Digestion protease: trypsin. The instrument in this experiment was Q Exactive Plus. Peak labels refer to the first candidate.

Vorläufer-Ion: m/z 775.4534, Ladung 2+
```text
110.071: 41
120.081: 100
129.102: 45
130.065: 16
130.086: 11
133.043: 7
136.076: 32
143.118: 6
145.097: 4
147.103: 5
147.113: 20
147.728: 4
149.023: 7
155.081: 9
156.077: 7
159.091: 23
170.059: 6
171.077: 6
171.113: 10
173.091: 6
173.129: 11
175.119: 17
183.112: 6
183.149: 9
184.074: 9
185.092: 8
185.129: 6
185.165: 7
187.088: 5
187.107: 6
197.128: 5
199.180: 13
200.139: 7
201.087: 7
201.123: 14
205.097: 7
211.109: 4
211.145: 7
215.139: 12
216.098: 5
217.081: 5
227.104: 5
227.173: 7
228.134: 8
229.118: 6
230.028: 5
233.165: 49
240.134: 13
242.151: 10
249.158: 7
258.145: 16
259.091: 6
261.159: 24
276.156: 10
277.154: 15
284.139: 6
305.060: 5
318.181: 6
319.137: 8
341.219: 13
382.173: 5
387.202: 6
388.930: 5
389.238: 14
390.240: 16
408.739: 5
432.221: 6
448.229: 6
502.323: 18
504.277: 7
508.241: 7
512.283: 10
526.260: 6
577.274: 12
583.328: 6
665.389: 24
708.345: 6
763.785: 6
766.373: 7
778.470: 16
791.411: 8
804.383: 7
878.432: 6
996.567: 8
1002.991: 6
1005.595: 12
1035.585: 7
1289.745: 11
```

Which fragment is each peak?
y1 +K 147.11, y2 +E 276.16, y3 +L 389.24, y4 +L 502.32, y5 +Y 665.39, y6 +I 778.47, y8 +NI 1005.60, y11 +GNL 1289.75, b2 +LF 261.16, b3 +G 318.18, b4 +N 432.22, y1-18 129.10, y1-17 130.09, y2-18 258.15, a2 233.17, internal LNI 341.22, internal IIY 390.24, internal NIIY 504.28, Imm-F 120.08, Imm-Y 136.08

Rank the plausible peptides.
LFGNLNIIYLLEK
Probability: 0.99

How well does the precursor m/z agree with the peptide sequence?
m/z calculated: 775.4531. Resulting error: +0.4 ppm.

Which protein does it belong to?
Cilia- and flagella-associated protein 61 (JEQ12_004262, A0A835ZW94), residues 38 to 50 (not unique: other genes encoding it, 1).

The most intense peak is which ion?
The ion Imm-F gives the peak at m/z 120.081; it corresponds to the immonium ion of phenylalanine.